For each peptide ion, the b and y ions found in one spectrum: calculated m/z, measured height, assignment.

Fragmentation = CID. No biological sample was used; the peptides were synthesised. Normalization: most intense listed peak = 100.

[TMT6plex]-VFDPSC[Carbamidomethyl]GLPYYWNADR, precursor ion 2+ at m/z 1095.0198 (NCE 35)
• [329.239 4] b1
• [475.226 2] y4
• [476.307 6] b2
• [591.334 85] b3
• [661.305 3] y5
• [751.330 3] y12++
• [775.419 2] b5
• [799.856 1] y13++
• [824.369 4] y6
• [857.370 1] y14++
• [930.904 2] y15++
• [935.449 2] b6
• [987.432 4] y7
• [992.471 7] b7
• [1084.485 8] y8
• [1105.555 7] b8
• [1197.569 2] y9
• [1202.608 1] b9
• [1254.590 4] y10
• [1365.671 2] b10
• [1414.621 2] y11
• [1501.653 2] y12
• [1528.734 4] b11
• [1598.706 100] y13
• [1713.733 3] y14
• [1714.814 2] b12
• [1860.801 6] y15

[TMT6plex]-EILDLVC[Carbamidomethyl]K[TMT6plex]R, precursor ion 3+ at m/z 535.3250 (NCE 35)
• [175.119 4] y1
• [266.692 1] y2++
• [452.784 86] y5++
• [472.297 11] b2
• [566.839 2] y7++
• [585.381 6] b3
• [623.381 6] y8++
• [692.407 2] y3
• [700.408 100] b4
• [715.428 12] b8++
• [813.492 11] b5
• [912.560 4] b6

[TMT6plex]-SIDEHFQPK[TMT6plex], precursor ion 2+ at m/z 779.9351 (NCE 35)
• [317.202 5] b1
• [376.276 16] y1
• [406.211 1] b5++
• [430.286 6] b2
• [473.328 100] y2
• [543.775 2] b7++
• [545.313 73] b3
• [592.301 1] b8++
• [601.387 10] y3
• [621.838 2] y8++
• [674.356 31] b4
• [748.456 28] y4
• [811.415 23] b5
• [885.514 24] y5
• [958.483 26] b6
• [1014.557 38] y6
• [1086.542 69] b7
• [1129.584 8] y7
• [1183.594 3] b8
• [1242.668 4] y8

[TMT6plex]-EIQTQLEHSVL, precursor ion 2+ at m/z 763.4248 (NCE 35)
• [359.213 3] b1
• [455.261 10] y4
• [472.297 5] b2
• [584.304 3] y5
• [600.355 3] b3
• [604.827 69] b8++
• [648.343 100] b9++
• [697.388 58] y6
• [701.403 5] b4
• [829.462 11] b5
• [942.546 15] b6
• [1071.588 37] b7
• [1167.637 2] y10
• [1208.647 2] b8

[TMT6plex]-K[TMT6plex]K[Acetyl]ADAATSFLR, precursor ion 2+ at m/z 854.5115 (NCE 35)
• [312.179 1] y5++
• [435.271 1] y3
• [507.821 2] b5++
• [522.303 3] y4
• [543.340 4] b6++
• [587.428 11] b1
• [593.863 3] b7++
• [623.351 3] y5
• [637.379 9] b8++
• [694.388 3] y6
• [710.914 9] b9++
• [757.534 7] b2
• [765.425 100] y7
• [767.456 17] b10++
• [828.571 6] b3
• [880.452 5] y8
• [943.598 91] b4
• [951.489 8] y9
• [1014.635 4] b5
• [1085.672 5] b6
• [1121.595 12] y10
• [1186.720 2] b7
• [1273.752 2] b8
• [1420.820 3] b9
• [1533.904 9] b10

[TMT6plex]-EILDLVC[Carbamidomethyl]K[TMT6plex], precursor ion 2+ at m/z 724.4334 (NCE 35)
• [359.213 37] b1
• [376.276 18] y1
• [472.297 29] b2
• [536.306 44] y2
• [585.381 21] b3
• [635.375 22] y3
• [700.408 100] b4
• [748.459 63] y4
• [813.492 21] b5
• [863.486 20] y5
• [912.560 20] b6
• [976.570 14] y6
• [1072.591 3] b7
• [1089.654 8] y7

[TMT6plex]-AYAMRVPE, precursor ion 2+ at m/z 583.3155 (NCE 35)
• [245.113 21] y2
• [301.207 12] b1
• [344.182 4] y3
• [411.728 100] b5++
• [433.215 2] y7++
• [461.263 23] b6++
• [464.271 8] b2
• [500.283 4] y4
• [509.789 19] b7++
• [535.308 58] b3
• [631.323 4] y5
• [666.348 8] b4
• [702.360 9] y6
• [822.449 4] b5
• [865.424 18] y7
• [921.518 3] b6

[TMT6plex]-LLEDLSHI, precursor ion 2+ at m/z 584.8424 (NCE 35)
• [269.161 18] y2
• [343.254 16] b1
• [356.193 7] y3
• [357.177 2] y6++
• [456.338 16] b2
• [469.277 23] y4
• [519.295 100] b7++
• [700.408 44] b4
• [713.346 6] y6
• [813.492 24] b5
• [826.430 3] y7
• [900.524 63] b6
• [1037.583 1] b7

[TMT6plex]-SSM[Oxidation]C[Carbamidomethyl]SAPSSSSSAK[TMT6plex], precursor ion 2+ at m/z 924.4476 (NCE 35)
• [317.202 4] b1
• [376.276 14] y1
• [404.234 6] b2
• [447.313 9] y2
• [534.345 8] y3
• [551.270 3] b3
• [621.377 11] y4
• [708.409 9] y5
• [711.300 5] b4
• [795.441 10] y6
• [798.332 9] b5
• [869.369 45] b6
• [882.473 7] y7
• [979.526 100] y8
• [1050.563 16] y9
• [1053.454 4] b8
• [1137.595 13] y10
• [1140.486 3] b9
• [1227.518 3] b10
• [1297.625 7] y11
• [1314.550 2] b11
• [1401.582 3] b12
• [1444.661 2] y12
• [1472.620 6] b13
• [1531.693 2] y13

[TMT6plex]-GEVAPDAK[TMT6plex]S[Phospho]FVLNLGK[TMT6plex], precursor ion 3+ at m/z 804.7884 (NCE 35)
• [376.276 2] y1
• [515.303 2] b3
• [586.340 2] b4
• [660.424 1] y4
• [772.454 100] y9++
• [773.508 12] y5
• [1019.645 1] y7

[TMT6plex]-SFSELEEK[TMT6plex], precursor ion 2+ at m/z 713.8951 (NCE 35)
• [317.202 32] b1
• [376.276 67] y1
• [464.271 33] b2
• [482.263 1] y6++
• [505.318 93] y2
• [551.303 28] b3
• [634.361 63] y3
• [680.345 89] b4
• [747.445 79] y4
• [793.429 52] b5
• [876.488 34] y5
• [922.472 100] b6
• [963.520 67] y6
• [1051.515 71] b7
• [1110.588 51] y7